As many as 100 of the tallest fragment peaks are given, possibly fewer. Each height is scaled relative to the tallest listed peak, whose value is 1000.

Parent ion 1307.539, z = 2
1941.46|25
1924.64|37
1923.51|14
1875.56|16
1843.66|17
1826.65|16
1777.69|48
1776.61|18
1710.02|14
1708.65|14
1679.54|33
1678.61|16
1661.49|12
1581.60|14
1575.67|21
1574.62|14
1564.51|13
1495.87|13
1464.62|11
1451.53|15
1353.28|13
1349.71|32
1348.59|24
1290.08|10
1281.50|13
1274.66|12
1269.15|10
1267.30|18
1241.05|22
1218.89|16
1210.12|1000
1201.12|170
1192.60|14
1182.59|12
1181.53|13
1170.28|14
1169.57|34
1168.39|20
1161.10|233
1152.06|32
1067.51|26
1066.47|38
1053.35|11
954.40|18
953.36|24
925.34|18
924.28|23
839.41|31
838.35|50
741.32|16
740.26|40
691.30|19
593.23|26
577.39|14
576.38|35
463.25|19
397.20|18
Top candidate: (tmt)-S(ph)PVFS(ph)DEDS(ph)DLDFDISK(tmt) - 0.90
Chemical formula: C99[13C]8H165N20[15N]2O47P3 | Theoretical neutral mass: 2613.0619 Da | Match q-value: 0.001 | From protein: U3 small nucleolar ribonucleoprotein protein MPP10 (MPHOSPH10, O00566) | Protein positions: 163-179 | Taxon: Homo sapiens | Precursor neutral mass: 2613.063 Da | Residues whose order the peaks leave open: S1-V3, S5-D8, S9-D10, S16-K17
What each peak is: 463.25 -> y2+, 576.38 -> y3+, 577.39 -> y3+ iso1, 593.23 -> b3+, 691.30 -> y4+, 740.26 -> b4+, 741.32 -> b4+ iso1, 838.35 -> y5+, 839.41 -> y5+ iso1, 924.28 -> b6-H3PO4+, 925.34 -> b6-H3PO4+ iso1, 953.36 -> y6+, 954.40 -> y6+ iso1, 1053.35 -> b7-H3PO4+, 1066.47 -> y7+, 1067.51 -> y7+ iso1, 1168.39 -> b8-H3PO4+, 1348.59 -> y9+, 1575.67 -> y11-NH3+, 1661.49 -> b11+, 1678.61 -> b12-H3PO4+, 1776.61 -> y13-H3PO4+

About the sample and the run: Derived from Homo sapiens. Peptides were generated by digestion with trypsin. The instrument was Orbitrap Fusion Lumos, and the fragmentation method was CID. MS2 resolution: low (0.5 m/z tolerance).